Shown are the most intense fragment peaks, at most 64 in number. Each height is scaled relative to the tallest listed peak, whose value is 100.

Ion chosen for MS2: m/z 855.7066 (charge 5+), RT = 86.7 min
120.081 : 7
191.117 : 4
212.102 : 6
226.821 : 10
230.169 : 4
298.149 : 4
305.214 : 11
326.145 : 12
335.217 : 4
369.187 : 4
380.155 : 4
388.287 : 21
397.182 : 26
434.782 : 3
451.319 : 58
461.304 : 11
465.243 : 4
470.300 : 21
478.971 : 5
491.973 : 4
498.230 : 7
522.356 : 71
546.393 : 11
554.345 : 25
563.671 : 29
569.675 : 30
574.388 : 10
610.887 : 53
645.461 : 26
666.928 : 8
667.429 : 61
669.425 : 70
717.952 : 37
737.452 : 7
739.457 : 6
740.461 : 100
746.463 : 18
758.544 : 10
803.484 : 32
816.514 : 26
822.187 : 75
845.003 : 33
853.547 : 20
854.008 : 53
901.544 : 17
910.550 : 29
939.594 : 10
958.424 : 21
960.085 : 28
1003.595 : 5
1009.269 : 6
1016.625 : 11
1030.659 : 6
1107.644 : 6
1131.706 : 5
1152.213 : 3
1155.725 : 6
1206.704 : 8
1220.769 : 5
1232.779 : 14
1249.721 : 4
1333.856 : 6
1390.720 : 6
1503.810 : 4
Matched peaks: y1 +K(tmtpro) = 451.319, y2 +A = 522.356, y3 +F = 669.425, y3++ = 335.217, y4 +A = 740.461, y5 +I = 853.547, y9 = 1249.721, b2++ +(tmtpro)-K(tmtpro)M = 434.782, b3 +A = 939.594, b3++ = 470.300, b5++ +PA = 554.345, b6 +L = 1220.769, b6++ = 610.887, b7 +L = 1333.856, b7++ = 667.429, b8++ +T = 717.952, b9++ +G = 746.463, b10++ +N = 803.484, b11++ +T = 854.008, b12++ +I = 910.550, b13++ +V = 960.085, b14++ +I = 1016.625, b15++ +K(tmtpro) = 1232.779, b15+++ = 822.187, b20+++ = 1009.269, b9-H2O++ = 737.452, b11-H2O++ = 845.003, b12-H2O++ = 901.544, int. PN = 212.102, int. PNN = 326.145, int. PNNA = 397.182, int. IK(tmtpro) = 546.393, int. VIK(tmtpro) = 645.461, int. IVIK(tmtpro) = 758.544, immonium F = 120.081, cleaved tag = 305.214
Top hit: (tmtpro)-K(tmtpro)MAPALLTGNTIVIK(tmtpro)PSEFTPNNAIAFAK(tmtpro) 99%
Molecular formula: C172[13C]28H329N39[15N]8O51S
Error: -1.2 ppm
Intensity explained: 79%
Cleavages seen: 19 of 28
Neutral mass: 4273.497 Da
Order not fixed by the main ion series: K1-M2, P4-A5, P16-T20, P21-A24

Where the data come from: Protease for the digest: trypsin. Instrument = Orbitrap Fusion Lumos.